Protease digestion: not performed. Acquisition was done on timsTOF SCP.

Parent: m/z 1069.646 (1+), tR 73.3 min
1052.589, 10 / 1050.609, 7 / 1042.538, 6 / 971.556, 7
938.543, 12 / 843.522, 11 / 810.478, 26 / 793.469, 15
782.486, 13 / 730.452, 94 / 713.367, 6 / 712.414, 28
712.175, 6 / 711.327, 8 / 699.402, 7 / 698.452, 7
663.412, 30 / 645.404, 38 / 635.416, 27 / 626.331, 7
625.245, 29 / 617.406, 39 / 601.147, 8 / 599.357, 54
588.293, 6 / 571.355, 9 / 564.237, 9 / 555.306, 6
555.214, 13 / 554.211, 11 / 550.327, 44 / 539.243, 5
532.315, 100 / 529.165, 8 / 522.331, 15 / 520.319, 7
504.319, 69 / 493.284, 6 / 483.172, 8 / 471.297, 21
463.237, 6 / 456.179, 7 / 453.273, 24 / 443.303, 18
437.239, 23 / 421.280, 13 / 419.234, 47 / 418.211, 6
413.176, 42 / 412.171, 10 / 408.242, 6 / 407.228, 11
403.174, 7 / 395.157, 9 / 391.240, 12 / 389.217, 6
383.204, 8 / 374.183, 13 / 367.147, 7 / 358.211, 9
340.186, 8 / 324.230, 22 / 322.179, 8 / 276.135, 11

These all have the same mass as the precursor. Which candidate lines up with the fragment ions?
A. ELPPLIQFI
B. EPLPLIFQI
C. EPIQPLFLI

Option B: EPLPLIFQI. b and y ions matched in the spectrum: 8 for A, 10 for B and 4 for C.

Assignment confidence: 0.99
Ion assignments: 532.32 -> b_5-H2O, 730.45 -> y_6, 599.36 -> PLIFQ internal, 419.23 -> b_4-H2O, 550.33 -> b_5, 645.40 -> b_6-H2O, 663.41 -> b_6, 635.42 -> a_6, 810.48 -> b_7, 437.24 -> b_4, 324.23 -> LPL internal, 471.30 -> PLIF internal, 522.33 -> a_5, 782.49 -> a_7, 421.28 -> PLPL internal, 938.54 -> b_8, 407.23 -> y_3, 843.52 -> y_7, 1052.59 -> precursor-NH3, 340.19 -> b_3, 520.32 -> y_4, 389.22 -> y_3-H2O